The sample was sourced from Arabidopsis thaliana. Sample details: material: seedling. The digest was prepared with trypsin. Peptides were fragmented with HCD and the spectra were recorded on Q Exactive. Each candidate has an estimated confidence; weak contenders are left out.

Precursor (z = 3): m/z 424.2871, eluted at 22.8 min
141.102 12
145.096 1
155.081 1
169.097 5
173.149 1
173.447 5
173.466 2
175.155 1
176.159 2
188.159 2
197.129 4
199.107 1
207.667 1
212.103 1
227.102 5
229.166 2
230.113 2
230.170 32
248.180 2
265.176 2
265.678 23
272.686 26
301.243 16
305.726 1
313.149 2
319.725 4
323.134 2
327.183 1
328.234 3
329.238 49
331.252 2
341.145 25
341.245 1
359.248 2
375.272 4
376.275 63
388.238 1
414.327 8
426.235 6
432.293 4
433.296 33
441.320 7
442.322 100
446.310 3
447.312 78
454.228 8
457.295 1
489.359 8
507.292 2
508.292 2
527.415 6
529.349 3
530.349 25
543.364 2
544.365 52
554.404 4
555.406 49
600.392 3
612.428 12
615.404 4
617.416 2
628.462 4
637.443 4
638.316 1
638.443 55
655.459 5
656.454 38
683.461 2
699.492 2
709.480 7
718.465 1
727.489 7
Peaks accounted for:
376.275 y1
447.312 y2
544.365 y3
272.686 y3^2+
615.404 y4
329.238 b1
442.322 b2
555.406 b3
656.454 b4
727.489 b5
359.248 y1-NH3
638.443 b4-H2O
709.480 b5-H2O
301.243 a1
414.327 a2
527.415 a3
628.462 a4
699.492 a5
141.102 internal AP-CO
169.097 internal AP
230.170 whole tag
Putative IDs:
* (+229.16)-VIITAPAK(+229.16) | high
Calculated mass: 1269.8426 Da; Explained intensity: 72%; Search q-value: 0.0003; Order not fixed by the main ion series: none